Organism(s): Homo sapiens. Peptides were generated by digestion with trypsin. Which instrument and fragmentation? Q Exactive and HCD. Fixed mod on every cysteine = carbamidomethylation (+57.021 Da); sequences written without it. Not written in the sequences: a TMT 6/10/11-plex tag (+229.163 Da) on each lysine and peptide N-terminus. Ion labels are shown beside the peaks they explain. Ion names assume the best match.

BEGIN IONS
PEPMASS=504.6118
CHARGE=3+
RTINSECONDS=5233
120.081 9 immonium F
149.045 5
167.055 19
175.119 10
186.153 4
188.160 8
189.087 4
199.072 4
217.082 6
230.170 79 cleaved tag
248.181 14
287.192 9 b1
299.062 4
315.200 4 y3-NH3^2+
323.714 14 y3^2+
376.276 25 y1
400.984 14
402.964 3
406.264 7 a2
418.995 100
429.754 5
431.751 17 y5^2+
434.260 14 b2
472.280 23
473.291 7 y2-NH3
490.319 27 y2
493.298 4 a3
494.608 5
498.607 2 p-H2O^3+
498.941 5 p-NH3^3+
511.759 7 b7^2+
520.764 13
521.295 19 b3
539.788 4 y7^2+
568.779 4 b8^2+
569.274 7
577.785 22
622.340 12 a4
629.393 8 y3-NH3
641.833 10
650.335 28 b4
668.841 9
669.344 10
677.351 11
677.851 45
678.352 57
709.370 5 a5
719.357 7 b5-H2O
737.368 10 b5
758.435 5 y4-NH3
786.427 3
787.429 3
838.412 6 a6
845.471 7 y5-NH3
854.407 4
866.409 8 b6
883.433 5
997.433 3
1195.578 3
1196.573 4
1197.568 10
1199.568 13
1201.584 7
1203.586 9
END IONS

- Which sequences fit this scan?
  GFSESERNK 0.99

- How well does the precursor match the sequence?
  We calculate m/z 504.6121, so the error is -0.6 ppm.